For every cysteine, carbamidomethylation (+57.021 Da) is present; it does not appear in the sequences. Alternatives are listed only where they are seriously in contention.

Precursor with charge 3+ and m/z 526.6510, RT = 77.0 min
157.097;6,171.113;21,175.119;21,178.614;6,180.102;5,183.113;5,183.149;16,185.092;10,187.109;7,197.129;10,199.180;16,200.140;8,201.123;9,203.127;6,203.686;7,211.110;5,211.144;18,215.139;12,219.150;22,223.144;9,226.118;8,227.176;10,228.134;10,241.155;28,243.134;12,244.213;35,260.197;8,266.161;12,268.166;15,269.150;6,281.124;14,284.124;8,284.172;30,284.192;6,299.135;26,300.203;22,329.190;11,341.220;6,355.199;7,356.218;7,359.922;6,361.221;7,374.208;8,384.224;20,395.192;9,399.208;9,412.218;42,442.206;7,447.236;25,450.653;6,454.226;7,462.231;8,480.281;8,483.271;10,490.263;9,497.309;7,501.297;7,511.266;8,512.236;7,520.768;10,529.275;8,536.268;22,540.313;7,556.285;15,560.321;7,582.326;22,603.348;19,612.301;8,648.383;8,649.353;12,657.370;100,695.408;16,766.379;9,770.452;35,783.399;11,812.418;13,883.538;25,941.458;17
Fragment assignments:
y2 +HK 284.172
y3 +Y 447.236
y4 +L 560.321
y5 +P 657.370
y5²⁺ 329.190
y6 +I 770.452
y7 +I 883.538
b2 +LG 171.113
b6 582.326
b7 +L 695.408
y2-H2O 266.161
int GIP 268.166
int PSN-H2O 281.124
int PSN 299.135
int NLI 341.220
int GIPS 355.199
int PLY 374.208
int IPSN 412.218
int PLYH 511.266
Top hit: LGIPSNLIIPLYHK
Probability correct: 0.99
PTMs: none
Calculated monoisotopic mass: 1576.9341 Da
Precursor error: -1.9 ppm
Share of listed intensity explained: 40%

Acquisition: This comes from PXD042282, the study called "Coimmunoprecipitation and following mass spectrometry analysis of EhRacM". Sampled organism(s): Entamoeba histolytica HM-1:IMSS. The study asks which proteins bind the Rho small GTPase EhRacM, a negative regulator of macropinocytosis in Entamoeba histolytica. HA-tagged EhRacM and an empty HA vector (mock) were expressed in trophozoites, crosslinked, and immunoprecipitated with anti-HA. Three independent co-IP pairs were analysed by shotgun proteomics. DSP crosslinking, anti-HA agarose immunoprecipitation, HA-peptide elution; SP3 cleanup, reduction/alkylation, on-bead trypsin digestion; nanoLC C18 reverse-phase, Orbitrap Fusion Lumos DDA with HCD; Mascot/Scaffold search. Experimental condition: strain: HM-1:IMSS; material: trophozoites; genotype: HA-EhRacM overexpression; treatment: DSP crosslinking; medium: BIS medium; extract: anti-HA co-immunoprecipitation eluate. The peptides come from proteins digested with trypsin. Mass spectrometer used: Orbitrap Fusion Lumos.